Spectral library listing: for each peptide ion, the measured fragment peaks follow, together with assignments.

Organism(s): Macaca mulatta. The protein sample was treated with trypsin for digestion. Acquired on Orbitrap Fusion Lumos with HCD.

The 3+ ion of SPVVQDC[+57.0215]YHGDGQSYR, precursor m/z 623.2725
157.097 [44] <a2> | 161.190 [5] |
169.134 [20] <int PV-CO> | 171.150 [5] |
175.119 [13] <y1> | 178.201 [31] |
178.221 [60] | 185.092 [42] <b2> |
188.547 [6] | 197.129 [13] <int PV> |
208.780 [6] | 213.413 [7] |
266.149 [10] <b3-H2O> | 284.162 [44] <b3> |
383.233 [9] <b4> | 460.208 [18] <y8++> |
594.268 [19] <y15+++> | 594.597 [34] <y15+++ isotope> |
610.294 [21] <y5> | 617.618 [8] |
679.264 [18] <y11++> | 733.396 [7] |
734.286 [14] <y12-H2O++> | 734.784 [39] <y12-NH3++> |
743.299 [41] <y12++> | 776.326 [11] |
782.343 [50] <y7> | 792.831 [80] <y13++> |
793.333 [100] <y13++ isotope> | 805.337 [13] |
842.366 [50] <y14++> | 919.406 [35] <y8> |
1047.471 [9] | 1082.461 [8] <y9> |
1242.496 [9] <y10> | 1358.555 [10]
Confidence: very strong, 99%

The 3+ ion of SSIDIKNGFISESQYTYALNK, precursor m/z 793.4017
173.129 [12] <int SI-CO> | 175.071 [11] <b2> |
178.214 [59] | 181.061 [10] |
183.113 [11] <int SI-H2O> | 189.088 [16] <int SE-CO> |
199.071 [16] <int SE-H2O> | 201.123 [16] <int SI> |
216.098 [23] <int SQ> | 217.082 [28] <int SE> |
226.120 [17] | 228.135 [15] <int LN> |
244.130 [14] <y2-NH3> | 261.156 [60] <y2> |
265.117 [10] <int YT> | 270.146 [34] <b3-H2O> |
286.105 [11] <int SES-H2O> | 304.115 [10] <int SES> |
319.140 [15] <int NGF> | 374.242 [25] <y3> |
385.173 [11] <b4-H2O> | 403.183 [46] <b4> |
445.277 [43] <y4> | 447.239 [14] |
467.757 [22] | 505.246 [9] |
516.266 [28] <b5> | 560.320 [27] |
608.342 [39] <y5> | 647.351 [14] |
696.301 [11] | 709.388 [65] <y6> |
711.676 [11] | 746.410 [10] |
758.391 [12] | 802.407 [10] |
815.432 [42] <b8> | 829.389 [12] |
831.397 [11] | 849.418 [10] |
872.452 [100] <y7> | 883.455 [10] |
912.384 [9] | 921.424 [10] |
934.442 [14] | 936.475 [36] |
944.480 [10] <b9-H2O> | 945.475 [19] <b9-NH3> |
958.481 [10] | 962.494 [57] <b9> |
983.485 [15] <y8-NH3> | 986.506 [13] |
1000.517 [27] <y8> | 1001.505 [16] |
1070.518 [13] <y9-NH3> | 1075.559 [24] |
1077.588 [11] | 1087.546 [59] <y9> |
1091.542 [11] | 1216.580 [19] <y10> |
1285.586 [12] | 1286.614 [12] |
1288.609 [11] | 1303.619 [58] <y11>
Confidence: very strong, 99%

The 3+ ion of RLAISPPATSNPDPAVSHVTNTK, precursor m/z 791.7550
169.097 [10] <int PA> | 178.212 [24] |
185.092 [6] <int SP> | 185.128 [5] <int LA> |
202.082 [5] <int SN> | 213.087 [20] <int PD> |
268.166 [7] <int PAV> | 310.698 [12] <b6-H2O++> |
319.703 [9] <b6++> | 324.166 [5] <int VSH> |
367.196 [4] <int PPAT> | 368.230 [7] <b7++> |
403.749 [6] <b8++> | 454.314 [12] <b4> |
463.251 [13] <y4> | 479.777 [9] |
488.782 [8] <b10-H2O++> | 492.255 [5] <int PAVSH> |
523.335 [18] <b5-H2O> | 527.289 [59] <y10++> |
541.346 [47] <b5> | 562.320 [8] <y5> |
568.273 [6] <int PPATSN> | 591.327 [12] <int PAVSHV> |
605.337 [10] | 624.321 [5] <y12-H2O++> |
633.328 [22] <y12++> | 652.339 [7] <b13-NH3++> |
663.678 [18] | 699.379 [13] <y6> |
778.496 [9] <a8> | 780.355 [17] |
786.083 [7] <precursor-NH3+++> | 786.409 [37] <y7> |
803.399 [4] | 806.487 [32] <b8> |
863.503 [4] | 885.480 [16] <y8> |
907.527 [19] | 942.508 [5] |
946.482 [10] | 956.515 [11] <y9> |
966.566 [7] | 976.556 [14] <b10-H2O> |
994.569 [26] <b10> | 995.011 [21] |
995.525 [30] | 1011.597 [8] |
1035.556 [9] <y10-H2O> | 1036.546 [10] <y10-NH3> |
1039.028 [5] | 1053.569 [100] <y10> |
1063.595 [4] | 1080.614 [20] <a11> |
1091.585 [5] <b11-NH3> | 1108.610 [64] <b11> |
1168.597 [12] <y11> | 1178.589 [4] |
1209.673 [13] | 1248.664 [4] |
1265.646 [41] <y12> | 1303.677 [5] |
1320.688 [41] <b13> | 1421.743 [8]
Confidence: very strong, 99%

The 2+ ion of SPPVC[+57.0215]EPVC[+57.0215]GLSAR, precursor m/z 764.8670
129.102 [1] | 133.043 [1] <C(cam) immonium> |
149.401 [3] | 149.512 [2] |
149.625 [1] | 157.097 [70] <a2> |
157.109 [1] <y1-H2O> | 167.082 [2] <b2-H2O> |
169.134 [12] <int PV-CO> | 175.119 [4] <y1> |
178.197 [1] | 178.217 [6] |
185.092 [32] <b2> | 195.113 [2] <int PP> |
197.129 [6] <int PV> | 246.157 [1] <y2> |
264.135 [8] <b3-H2O> | 282.146 [22] <b3> |
290.082 [3] <int C[+57.0215]E> | 294.182 [5] <int PPV> |
316.161 [2] <y3-NH3> | 333.191 [6] <y3> |
334.142 [1] | 353.219 [7] <a4> |
357.160 [7] <int PVC[+57.0215]> | 363.204 [3] <b4-H2O> |
381.215 [9] <b4> | 395.193 [2] |
398.243 [1] | 430.227 [2] <y8++> |
454.213 [3] <int PPVC[+57.0215]> | 486.203 [7] <int PVC[+57.0215]E> |
503.296 [6] <y5> | 541.246 [4] <b5> |
555.260 [1] | 574.765 [1] <y10++> |
583.255 [3] <int PPVC[+57.0215]E> | 618.296 [1] |
642.294 [3] <a6> | 652.279 [3] <b6-H2O> |
663.326 [7] <y6> | 670.289 [7] <b6> |
672.826 [11] <y12++> | 712.351 [1] <y13-H2O++> |
721.352 [39] <y13++> | 721.853 [44] <y13++ isotope> |
762.391 [3] <y7> | 842.415 [2] <y8-NH3> |
843.439 [1] | 859.447 [75] <y8> |
970.478 [2] <y9-H2O> | 988.489 [22] <y9> |
988.720 [1] | 1057.516 [1] |
1130.502 [1] <y10-H2O> | 1131.499 [2] <y10-NH3> |
1148.520 [56] <y10> | 1149.818 [1] |
1247.588 [18] <y11> | 1253.638 [1] |
1302.576 [1] | 1326.627 [1] <y12-H2O> |
1327.622 [3] <y12-NH3> | 1344.639 [100] <y12>
Confidence: very strong, 99%

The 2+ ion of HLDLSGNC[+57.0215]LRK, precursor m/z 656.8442
129.102 [15] <y1-H2O> | 137.421 [4] |
138.055 [5] | 142.031 [4] |
143.117 [15] | 149.151 [18] |
149.158 [7] | 149.170 [71] |
149.188 [9] | 149.229 [5] |
159.092 [5] | 159.144 [5] |
171.112 [7] | 175.119 [40] |
178.211 [10] | 207.123 [6] |
212.099 [6] | 223.155 [51] <a2> |
251.150 [70] <b2> | 272.263 [6] |
298.098 [33] | 348.166 [8] <b3-H2O> |
350.180 [7] | 366.178 [17] <b3> |
411.182 [24] | 479.261 [9] <b4> |
482.212 [11] | 483.239 [11] |
496.064 [6] | 499.251 [6] |
562.741 [12] | 565.322 [8] |
571.891 [7] | 583.790 [8] <b10++> |
588.304 [9] | 592.796 [25] |
594.894 [8] | 627.325 [9] |
639.309 [41] | 647.840 [15] <precursor-H2O++> |
648.334 [19] <precursor-NH3++> | 648.829 [21] |
654.334 [11] | 709.331 [20] |
709.668 [13] | 747.402 [10] |
771.436 [55] | 831.436 [14] |
834.425 [20] <y7> | 900.470 [7] |
934.444 [11] | 947.507 [28] <y8> |
1013.432 [15] | 1062.536 [100] <y9> |
1139.552 [15] | 1175.622 [34] <y10>
Confidence: very strong, 99%